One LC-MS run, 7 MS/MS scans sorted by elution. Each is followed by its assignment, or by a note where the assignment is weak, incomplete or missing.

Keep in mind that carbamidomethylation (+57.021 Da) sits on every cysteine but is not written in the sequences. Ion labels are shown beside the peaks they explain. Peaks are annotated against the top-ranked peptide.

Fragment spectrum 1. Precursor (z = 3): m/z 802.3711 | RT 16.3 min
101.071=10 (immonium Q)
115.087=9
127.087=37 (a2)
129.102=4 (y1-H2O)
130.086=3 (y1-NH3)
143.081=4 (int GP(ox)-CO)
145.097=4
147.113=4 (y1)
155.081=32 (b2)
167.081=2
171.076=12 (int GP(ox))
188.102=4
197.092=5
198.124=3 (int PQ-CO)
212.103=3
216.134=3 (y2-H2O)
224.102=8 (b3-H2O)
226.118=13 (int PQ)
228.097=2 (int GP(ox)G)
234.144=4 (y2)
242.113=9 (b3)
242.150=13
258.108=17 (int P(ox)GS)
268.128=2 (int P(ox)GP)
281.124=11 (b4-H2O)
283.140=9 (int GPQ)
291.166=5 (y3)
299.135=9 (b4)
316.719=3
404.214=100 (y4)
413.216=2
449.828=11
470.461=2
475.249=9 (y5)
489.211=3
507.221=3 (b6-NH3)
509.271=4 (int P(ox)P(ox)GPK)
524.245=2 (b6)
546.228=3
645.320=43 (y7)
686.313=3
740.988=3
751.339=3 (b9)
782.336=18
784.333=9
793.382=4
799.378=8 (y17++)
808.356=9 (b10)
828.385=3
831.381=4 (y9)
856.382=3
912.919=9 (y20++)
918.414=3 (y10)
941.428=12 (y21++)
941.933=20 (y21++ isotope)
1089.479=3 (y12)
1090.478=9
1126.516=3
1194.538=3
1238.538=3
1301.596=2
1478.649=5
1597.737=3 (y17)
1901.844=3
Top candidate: GPSGPQGP(ox)GGP(ox)P(ox)GPKGNSGEP(ox)GAP(ox)GSK (0.35); or GPSGPQGP(ox)GGPP(ox)GP(ox)KGNSGEP(ox)GAP(ox)GSK (0.35)
These differ only in where the modification sits.

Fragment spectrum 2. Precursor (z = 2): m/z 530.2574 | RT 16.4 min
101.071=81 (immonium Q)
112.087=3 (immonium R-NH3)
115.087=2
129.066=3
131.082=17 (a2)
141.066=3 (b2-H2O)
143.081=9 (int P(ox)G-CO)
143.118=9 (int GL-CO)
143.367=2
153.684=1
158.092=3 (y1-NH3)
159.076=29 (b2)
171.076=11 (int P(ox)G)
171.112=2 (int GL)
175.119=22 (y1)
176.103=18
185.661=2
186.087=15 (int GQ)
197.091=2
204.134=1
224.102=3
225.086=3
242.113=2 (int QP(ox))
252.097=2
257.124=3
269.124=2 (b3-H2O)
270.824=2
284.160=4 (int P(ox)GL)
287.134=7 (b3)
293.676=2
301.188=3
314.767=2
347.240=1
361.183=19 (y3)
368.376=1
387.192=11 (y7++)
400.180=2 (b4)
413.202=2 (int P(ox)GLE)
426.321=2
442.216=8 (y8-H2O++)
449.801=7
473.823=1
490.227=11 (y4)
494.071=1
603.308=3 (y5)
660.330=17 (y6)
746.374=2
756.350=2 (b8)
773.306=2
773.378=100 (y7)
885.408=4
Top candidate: TGQP(ox)GLEGER (0.90)
Intensity explained: 85%
Bonds covered: 8 of 9
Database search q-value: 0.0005
Organism: Homo sapiens

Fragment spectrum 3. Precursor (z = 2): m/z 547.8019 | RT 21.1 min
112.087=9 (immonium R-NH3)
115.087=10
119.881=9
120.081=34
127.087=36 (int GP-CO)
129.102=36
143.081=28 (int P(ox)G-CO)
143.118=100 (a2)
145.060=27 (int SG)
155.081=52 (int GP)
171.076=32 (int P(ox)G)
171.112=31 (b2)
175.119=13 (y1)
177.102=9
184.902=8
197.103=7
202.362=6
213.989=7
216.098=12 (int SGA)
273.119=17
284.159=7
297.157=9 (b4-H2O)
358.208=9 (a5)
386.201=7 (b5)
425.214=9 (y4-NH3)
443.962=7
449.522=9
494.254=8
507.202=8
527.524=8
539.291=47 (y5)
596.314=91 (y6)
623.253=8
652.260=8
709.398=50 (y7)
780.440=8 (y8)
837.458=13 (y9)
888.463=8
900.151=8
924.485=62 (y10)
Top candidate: GISGAIGPP(ox)GPR (0.70)

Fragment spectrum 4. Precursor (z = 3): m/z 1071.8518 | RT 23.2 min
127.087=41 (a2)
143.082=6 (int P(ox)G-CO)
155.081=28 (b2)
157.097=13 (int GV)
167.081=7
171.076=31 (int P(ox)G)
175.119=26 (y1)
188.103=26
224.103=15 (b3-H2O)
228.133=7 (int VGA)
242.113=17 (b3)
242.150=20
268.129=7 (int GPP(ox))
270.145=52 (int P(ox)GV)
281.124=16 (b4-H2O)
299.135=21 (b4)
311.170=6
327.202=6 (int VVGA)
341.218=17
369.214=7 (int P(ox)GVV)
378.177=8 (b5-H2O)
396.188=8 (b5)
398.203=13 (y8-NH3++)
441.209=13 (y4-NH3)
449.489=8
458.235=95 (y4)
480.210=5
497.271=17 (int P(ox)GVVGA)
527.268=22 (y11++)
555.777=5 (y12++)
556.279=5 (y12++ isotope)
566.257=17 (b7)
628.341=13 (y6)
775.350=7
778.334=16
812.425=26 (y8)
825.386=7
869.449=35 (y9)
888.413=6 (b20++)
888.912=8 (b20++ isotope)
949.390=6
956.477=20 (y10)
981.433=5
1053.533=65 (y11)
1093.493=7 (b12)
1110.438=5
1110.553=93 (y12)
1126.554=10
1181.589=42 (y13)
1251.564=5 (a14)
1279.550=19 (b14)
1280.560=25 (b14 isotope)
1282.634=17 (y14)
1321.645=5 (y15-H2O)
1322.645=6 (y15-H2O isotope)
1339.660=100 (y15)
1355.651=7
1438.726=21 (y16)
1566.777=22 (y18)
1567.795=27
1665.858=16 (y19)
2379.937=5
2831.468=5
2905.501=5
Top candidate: GPSGPP(ox)GP(ox)DGNKGEP(ox)GVVGAVGTAGPSGPSGLPGER (0.30)

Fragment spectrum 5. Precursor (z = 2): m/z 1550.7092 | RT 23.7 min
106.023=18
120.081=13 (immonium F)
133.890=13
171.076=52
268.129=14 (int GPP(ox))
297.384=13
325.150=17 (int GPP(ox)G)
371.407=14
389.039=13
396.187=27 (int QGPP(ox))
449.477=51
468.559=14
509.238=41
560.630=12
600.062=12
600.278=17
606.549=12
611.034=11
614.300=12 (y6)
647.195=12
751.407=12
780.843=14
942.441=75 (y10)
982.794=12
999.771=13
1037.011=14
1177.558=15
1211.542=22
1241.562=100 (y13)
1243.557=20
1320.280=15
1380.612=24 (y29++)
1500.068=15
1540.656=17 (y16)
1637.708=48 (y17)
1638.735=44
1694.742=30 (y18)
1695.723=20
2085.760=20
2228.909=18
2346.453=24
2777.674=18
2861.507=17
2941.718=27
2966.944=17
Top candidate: GLP(ox)GP(ox)P(ox)GAPGPQGFQGPP(ox)GEP(ox)GEP(ox)GASGPMGPR (0.30); or GLP(ox)GPP(ox)GAP(ox)GPQGFQGPP(ox)GEP(ox)GEPGASGPM(ox)GPR (0.10)
These differ only in where the modification sits.

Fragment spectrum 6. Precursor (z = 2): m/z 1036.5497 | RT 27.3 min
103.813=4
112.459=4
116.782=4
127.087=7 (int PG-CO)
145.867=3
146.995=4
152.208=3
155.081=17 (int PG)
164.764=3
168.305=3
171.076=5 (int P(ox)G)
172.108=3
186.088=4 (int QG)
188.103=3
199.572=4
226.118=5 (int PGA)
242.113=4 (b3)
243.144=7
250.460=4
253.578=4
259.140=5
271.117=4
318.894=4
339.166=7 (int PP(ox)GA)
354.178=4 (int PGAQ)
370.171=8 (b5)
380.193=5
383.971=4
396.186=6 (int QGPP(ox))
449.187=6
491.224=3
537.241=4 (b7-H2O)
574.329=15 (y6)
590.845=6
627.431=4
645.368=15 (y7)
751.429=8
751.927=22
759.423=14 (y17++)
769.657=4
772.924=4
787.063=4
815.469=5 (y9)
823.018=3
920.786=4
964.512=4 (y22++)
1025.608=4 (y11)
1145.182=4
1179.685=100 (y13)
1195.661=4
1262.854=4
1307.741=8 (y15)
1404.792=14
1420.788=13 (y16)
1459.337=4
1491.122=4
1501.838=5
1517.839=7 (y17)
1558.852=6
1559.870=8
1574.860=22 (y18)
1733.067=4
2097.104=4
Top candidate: GSPGAQGPP(ox)GAPGPLGIAGITGAR (0.70)

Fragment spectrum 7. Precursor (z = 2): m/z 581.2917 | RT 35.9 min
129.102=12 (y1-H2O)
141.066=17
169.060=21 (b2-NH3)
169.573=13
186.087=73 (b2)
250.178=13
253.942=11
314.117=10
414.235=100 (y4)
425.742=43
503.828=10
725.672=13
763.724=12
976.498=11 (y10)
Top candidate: GQAGVMGFP(ox)GPK (0.35)

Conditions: This one is from Homo sapiens. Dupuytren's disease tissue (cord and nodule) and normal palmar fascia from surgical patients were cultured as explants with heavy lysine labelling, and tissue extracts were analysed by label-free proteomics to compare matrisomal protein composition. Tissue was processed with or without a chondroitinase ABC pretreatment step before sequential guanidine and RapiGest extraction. The sample: material: Dupuytren's cord explant tissue; clinical group: Dupuytren's disease. Peptides were generated by digestion with trypsin. The measurements were made on Q Exactive.